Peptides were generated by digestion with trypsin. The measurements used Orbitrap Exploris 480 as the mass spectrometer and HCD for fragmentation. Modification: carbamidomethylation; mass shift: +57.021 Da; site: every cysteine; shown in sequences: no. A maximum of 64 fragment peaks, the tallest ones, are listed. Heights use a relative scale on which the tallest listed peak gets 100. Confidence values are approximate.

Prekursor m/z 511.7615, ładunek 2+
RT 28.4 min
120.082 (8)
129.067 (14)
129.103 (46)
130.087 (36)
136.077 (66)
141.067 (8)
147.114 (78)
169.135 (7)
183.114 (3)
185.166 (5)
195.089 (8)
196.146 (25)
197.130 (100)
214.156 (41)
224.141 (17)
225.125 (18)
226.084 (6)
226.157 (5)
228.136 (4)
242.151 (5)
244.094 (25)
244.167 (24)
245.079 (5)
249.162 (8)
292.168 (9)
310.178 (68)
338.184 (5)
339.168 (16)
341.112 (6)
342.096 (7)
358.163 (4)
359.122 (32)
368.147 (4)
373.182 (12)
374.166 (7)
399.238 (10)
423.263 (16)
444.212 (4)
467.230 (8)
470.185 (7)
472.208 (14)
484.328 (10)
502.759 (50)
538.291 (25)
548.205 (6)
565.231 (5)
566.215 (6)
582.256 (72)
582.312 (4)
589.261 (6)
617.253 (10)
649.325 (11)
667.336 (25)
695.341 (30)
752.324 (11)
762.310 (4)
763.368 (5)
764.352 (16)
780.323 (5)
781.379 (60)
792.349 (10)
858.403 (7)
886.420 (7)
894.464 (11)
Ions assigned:
y1-H2O: 129.103
y1-NH3: 130.087
imm(Y): 136.077
y1: 147.114
a2: 214.156
b2-H2O: 224.141
b2-NH3: 225.125
internal NE-H2O: 226.084
internal LN: 228.136
b2: 242.151
internal NE: 244.094
internal ED: 245.079
y2-H2O: 292.168
y2: 310.178
b3-H2O: 338.184
b3-NH3: 339.168
internal NED-H2O: 341.112
internal EDI: 358.163
internal NED: 359.122
y3: 423.263
b4-H2O: 467.230
internal LNED: 472.208
parent-H2O++: 502.759
y4: 538.291
b5-H2O: 582.256
y5-H2O: 649.325
y5: 667.336
b6-H2O: 695.341
y6-H2O: 763.368
y6-NH3: 764.352
y6: 781.379
b7-H2O: 858.403
y7: 894.464
First choice: QLNEDIYK
Confidence: 0.99
PTMs: none
Calculated monoisotopic mass: 1021.5080 Da
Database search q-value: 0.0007
Neutral mass: 1021.508 Da